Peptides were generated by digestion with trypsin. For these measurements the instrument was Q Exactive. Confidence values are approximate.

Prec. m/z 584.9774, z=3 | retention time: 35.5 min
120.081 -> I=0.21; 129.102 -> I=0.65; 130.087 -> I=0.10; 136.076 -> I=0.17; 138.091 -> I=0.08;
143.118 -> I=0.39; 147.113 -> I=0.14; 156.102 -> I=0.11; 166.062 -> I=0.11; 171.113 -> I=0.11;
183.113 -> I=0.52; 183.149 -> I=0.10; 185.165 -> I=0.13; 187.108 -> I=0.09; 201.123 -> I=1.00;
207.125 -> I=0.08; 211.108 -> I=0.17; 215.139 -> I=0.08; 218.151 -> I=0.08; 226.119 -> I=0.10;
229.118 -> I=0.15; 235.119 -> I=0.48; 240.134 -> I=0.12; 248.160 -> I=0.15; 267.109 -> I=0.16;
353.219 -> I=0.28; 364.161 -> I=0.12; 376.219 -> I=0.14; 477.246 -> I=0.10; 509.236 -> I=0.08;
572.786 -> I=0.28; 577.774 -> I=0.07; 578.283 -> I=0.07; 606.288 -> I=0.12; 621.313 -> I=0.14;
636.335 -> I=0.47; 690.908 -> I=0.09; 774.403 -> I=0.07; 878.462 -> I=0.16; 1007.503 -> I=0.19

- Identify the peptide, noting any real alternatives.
  * EVGILPHELEPYGATK (very high, 99%)

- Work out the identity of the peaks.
  a2 at 201.123 | y1-H2O at 129.102 | PH internal at 235.119 | y6 at 636.335 | GI-CO internal at 143.118 | y10 2+ at 572.786 | y9 at 1007.503 | immonium Y at 136.076 | b2-H2O at 211.108 | HE internal at 267.109 | y8 at 878.462 | b2 at 229.118 | y2 at 248.160 | y11 2+ at 621.313 | y1 at 147.113 | y4 at 376.219 | PHELE internal at 606.288 | PHE internal at 364.161 | GI internal at 171.113 | LPHE internal at 477.246 | y1-NH3 at 130.087 | HELE internal at 509.236 | PH-CO internal at 207.125

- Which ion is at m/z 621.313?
  The signal at m/z 621.313 is annotated y11 2+: the last 11 residues (PHELEPYGATK), charge 2+.